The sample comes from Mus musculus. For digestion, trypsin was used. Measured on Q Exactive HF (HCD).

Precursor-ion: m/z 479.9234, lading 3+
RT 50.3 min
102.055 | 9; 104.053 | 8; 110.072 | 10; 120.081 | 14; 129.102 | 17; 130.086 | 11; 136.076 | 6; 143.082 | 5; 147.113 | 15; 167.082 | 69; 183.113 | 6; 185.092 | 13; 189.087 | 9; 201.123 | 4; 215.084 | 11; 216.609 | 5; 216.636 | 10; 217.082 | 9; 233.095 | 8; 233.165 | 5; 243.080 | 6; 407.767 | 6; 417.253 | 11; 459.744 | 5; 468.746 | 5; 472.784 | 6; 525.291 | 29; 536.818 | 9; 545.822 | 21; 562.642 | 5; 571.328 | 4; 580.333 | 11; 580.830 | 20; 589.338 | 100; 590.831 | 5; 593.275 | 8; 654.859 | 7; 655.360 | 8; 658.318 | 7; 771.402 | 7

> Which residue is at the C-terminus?
Lysine (K).

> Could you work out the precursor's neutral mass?
From (m/z − 1.00728) × 3 we get 1436.748 Da.

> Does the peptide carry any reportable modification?
No reportable modification.

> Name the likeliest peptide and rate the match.
EMSEFIRERIK
Confidence: 99%

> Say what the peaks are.
  102.06 a_1
  104.05 imm M
  120.08 imm F
  129.10 y_1-H2O
  130.09 y_1-NH3
  147.11 y_1
  189.09 SE-CO internal
  217.08 SE internal
  233.10 a_2
  243.08 b_2-H2O
  407.77 y_6^2+
  472.78 y_7-NH3^2+
  536.82 y_8-H2O^2+
  545.82 y_8^2+
  580.33 y_9-H2O^2+
  580.83 y_9-NH3^2+
  589.34 y_9^2+
  654.86 y_10^2+
  655.36 y_10^2+ M+1